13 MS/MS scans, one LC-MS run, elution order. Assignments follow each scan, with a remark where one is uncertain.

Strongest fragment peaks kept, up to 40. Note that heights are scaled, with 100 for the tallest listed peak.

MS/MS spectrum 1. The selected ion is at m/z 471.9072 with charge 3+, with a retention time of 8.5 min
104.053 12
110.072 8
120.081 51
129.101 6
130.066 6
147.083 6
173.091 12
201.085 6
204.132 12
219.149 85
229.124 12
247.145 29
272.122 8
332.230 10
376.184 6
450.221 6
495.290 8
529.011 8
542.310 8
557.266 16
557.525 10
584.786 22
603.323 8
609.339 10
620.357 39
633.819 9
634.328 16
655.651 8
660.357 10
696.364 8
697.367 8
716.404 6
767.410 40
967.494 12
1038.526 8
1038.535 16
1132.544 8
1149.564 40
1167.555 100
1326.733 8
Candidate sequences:
1. FVEAAEASNYKGK 0.99
Interpreted peaks: F immonium 120.08 | y1-H2O 129.10 | int(EA-CO) 173.09 | int(EA) 201.09 | y2 204.13 | a2 219.15 | b2 247.15 | int(EAA) 272.12 | y3 332.23 | b3 376.18 | y4 495.29 | y5 609.34 | y12++ 633.82 | y6 696.36 | y7 767.41 | y9 967.49 | y10 1038.53 | y11-H2O 1149.56 | y11 1167.56

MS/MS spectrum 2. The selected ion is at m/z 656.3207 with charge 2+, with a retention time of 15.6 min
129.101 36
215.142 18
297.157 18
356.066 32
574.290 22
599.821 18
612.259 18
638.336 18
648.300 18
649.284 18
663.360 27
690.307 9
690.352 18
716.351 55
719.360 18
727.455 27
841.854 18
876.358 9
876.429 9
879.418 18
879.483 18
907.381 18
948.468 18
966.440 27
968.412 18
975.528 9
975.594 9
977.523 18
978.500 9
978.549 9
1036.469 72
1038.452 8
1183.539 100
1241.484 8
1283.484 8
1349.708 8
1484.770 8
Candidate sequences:
1. KFEDENFNIR 0.90
Interpreted peaks: b5 649.28 | y5 663.36 | y8 1036.47 | y9 1183.54

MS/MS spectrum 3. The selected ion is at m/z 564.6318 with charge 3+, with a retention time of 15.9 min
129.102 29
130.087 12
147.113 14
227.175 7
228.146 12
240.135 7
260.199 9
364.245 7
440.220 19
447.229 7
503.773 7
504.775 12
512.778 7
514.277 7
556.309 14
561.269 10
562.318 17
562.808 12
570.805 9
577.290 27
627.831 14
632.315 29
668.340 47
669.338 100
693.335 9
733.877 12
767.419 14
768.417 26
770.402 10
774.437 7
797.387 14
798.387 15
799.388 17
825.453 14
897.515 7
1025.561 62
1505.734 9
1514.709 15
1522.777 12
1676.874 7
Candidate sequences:
1. ARPDLDEKVNYMIK 0.99
Interpreted peaks: y1-H2O 129.10 | y1-NH3 130.09 | y1 147.11 | b2 228.15 | y2 260.20 | b4 440.22 | b9-H2O++ 503.77 | b9++ 512.78 | b6 668.34 | y6 767.42 | b7 797.39

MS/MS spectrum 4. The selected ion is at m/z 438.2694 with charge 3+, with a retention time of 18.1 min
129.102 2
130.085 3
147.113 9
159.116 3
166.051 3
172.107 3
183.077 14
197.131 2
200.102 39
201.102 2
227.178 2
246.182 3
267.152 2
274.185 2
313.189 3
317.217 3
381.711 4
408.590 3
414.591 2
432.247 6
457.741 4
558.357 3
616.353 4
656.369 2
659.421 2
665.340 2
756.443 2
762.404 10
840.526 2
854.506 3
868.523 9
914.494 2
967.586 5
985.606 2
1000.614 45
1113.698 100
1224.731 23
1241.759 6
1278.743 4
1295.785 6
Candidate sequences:
1. AQIGSLREIVVK 0.90
Interpreted peaks: y1-H2O 129.10 | y1-NH3 130.09 | y1 147.11 | a2 172.11 | b2-NH3 183.08 | b2 200.10 | y2 246.18 | b3 313.19 | y11+++ 414.59 | y9 1000.61 | y10 1113.70 | y11-NH3 1224.73 | y11 1241.76

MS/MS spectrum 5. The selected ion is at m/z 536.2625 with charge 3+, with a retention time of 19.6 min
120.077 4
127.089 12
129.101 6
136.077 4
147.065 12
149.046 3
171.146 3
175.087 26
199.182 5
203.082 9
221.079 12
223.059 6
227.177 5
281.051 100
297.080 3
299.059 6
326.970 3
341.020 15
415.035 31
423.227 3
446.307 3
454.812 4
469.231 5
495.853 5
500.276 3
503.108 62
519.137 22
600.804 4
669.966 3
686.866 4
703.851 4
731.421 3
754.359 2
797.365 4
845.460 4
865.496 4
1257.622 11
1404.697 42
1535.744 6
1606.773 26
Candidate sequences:
1. AMFGFKKDEGYWK 0.90
Interpreted peaks: y1-H2O 129.10 | Y immonium 136.08 | a2 175.09 | b2 203.08 | y9++ 600.80 | y10 1257.62 | y11 1404.70 | y12 1535.74 | p 1606.77

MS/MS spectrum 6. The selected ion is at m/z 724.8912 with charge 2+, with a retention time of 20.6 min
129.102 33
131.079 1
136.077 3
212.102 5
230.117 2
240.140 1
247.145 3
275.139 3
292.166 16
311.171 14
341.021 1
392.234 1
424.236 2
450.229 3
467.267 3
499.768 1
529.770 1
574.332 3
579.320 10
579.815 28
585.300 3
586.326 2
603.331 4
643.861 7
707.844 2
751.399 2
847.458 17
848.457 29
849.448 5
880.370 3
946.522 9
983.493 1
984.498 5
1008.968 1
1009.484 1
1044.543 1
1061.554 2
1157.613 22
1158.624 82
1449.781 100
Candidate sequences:
1. YKPNVPIMMVTR 0.90
Interpreted peaks: Y immonium 136.08 | b2-NH3 275.14 | b2 292.17 | y7++ 424.24 | y10++ 579.32 | b5-NH3 585.30 | y7 847.46 | y8 946.52 | y10 1157.61

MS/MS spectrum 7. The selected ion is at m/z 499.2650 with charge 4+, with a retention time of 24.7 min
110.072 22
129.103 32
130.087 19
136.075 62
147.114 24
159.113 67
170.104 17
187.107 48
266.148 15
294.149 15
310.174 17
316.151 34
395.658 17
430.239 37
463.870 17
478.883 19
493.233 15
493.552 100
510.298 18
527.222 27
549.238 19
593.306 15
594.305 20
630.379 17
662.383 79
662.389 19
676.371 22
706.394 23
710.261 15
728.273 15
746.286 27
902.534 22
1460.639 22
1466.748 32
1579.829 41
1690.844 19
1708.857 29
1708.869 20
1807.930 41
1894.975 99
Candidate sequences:
1. VSVEIGKYGFDHPFASLK 0.90
Interpreted peaks: H immonium 110.07 | y1-H2O 129.10 | y1-NH3 130.09 | Y immonium 136.08 | y1 147.11 | a2 159.11 | b2 187.11 | int(SVE) 316.15 | b5-H2O 510.30 | y6 662.39 | y13 1466.75 | y14 1579.83 | y15-H2O 1690.84 | y15 1708.87 | y16 1807.93 | y17 1894.98

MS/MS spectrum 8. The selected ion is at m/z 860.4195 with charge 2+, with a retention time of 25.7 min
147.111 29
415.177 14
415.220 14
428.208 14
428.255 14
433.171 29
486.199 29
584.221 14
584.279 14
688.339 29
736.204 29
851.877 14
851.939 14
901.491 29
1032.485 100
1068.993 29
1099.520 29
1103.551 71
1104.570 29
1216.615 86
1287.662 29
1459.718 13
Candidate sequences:
1. EMTAAIAPMIDDSNLK 0.90
Interpreted peaks: y1 147.11 | b4 433.17 | b5-H2O 486.20 | b7 688.34 | y9 1032.49 | y10 1103.55 | y11 1216.62 | y12 1287.66 | y14 1459.72

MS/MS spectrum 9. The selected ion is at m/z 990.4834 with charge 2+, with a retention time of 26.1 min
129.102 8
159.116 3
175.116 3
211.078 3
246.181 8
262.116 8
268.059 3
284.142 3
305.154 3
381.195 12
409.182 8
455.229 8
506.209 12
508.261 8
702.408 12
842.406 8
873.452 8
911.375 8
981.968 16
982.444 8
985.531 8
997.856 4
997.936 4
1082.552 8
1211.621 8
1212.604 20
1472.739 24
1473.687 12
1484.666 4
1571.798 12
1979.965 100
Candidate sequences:
1. GFGFVNFENHESALNAVK 0.90
Interpreted peaks: y1-H2O 129.10 | y2 246.18 | b3 262.12 | b4 409.18 | b5 508.26 | y7 702.41 | p-NH3++ 981.97 | y10 1082.55 | y11 1211.62 | y13 1472.74 | y14 1571.80 | p 1979.97

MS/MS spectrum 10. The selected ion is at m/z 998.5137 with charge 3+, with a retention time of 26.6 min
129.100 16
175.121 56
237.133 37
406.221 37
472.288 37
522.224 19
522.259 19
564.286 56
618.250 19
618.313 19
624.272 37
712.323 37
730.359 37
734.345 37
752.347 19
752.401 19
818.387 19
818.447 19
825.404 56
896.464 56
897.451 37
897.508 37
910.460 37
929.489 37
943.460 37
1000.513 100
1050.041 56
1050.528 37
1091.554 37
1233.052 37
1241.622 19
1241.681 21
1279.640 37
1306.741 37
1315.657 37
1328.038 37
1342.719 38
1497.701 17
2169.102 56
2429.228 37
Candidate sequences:
1. VHQAEFLAPTGTNISSVLQGGYNHPLSR 0.90
Interpreted peaks: y1 175.12 | b2 237.13 | y4 472.29 | b12-NH3++ 618.31 | b8 896.46 | y8 943.46 | y9 1000.51 | y11 1241.62 | y24++ 1279.64 | y21 2169.10 | y23 2429.23

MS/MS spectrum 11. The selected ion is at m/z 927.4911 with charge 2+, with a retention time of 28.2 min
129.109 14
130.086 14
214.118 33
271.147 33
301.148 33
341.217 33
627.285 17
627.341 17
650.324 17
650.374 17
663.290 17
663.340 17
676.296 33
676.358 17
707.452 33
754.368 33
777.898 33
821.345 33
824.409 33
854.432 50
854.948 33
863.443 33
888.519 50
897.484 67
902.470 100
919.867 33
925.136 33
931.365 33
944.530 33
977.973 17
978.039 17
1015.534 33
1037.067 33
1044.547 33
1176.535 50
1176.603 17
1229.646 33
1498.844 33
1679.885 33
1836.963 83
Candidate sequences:
1. NRFEEIIKETSNFVK 0.90
Interpreted peaks: y1-NH3 130.09 | b2 271.15 | b5 676.30 | y7 824.41 | b14++ 854.43 | b7 902.47

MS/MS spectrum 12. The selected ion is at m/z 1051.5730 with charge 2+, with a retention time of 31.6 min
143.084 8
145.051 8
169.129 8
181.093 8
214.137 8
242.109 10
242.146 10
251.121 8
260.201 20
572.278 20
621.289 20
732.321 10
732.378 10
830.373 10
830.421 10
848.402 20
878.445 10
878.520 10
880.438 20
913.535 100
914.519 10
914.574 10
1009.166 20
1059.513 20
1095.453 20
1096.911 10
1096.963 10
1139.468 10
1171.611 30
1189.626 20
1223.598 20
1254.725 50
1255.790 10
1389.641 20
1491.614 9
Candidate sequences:
1. YIQTDQVLDIPEGVTVAIK 0.60
2. none of these 0.40
Interpreted peaks: y2 260.20 | b5 621.29 | b6-NH3 732.32 | b7 848.40 | y9 913.54 | b9-NH3 1059.51 | b10-H2O 1171.61 | b10 1189.63 | y12 1254.73

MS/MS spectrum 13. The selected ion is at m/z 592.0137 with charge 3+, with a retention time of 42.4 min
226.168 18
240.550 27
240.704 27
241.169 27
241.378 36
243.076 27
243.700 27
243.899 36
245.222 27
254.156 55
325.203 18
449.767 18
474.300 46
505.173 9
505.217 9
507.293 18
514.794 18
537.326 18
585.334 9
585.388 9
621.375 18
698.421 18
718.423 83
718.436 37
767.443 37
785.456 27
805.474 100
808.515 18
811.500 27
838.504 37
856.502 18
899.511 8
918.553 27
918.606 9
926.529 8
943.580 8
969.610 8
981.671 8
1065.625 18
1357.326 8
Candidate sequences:
1. ASLPVQLFISPFISVR 0.90
Interpreted peaks: b3-H2O 254.16 | y4 474.30 | y5 621.38 | y6 718.42 | y7 805.47 | b8-H2O 838.50 | b8 856.50 | y8 918.55 | y9 1065.63

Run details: Experimental condition: organism: Schwanniomyces etchellsii; strain: CECT 11406; material: yeast cells. Digestion of the proteins employed trypsin. Analysis was carried out on TripleTOF 6600+.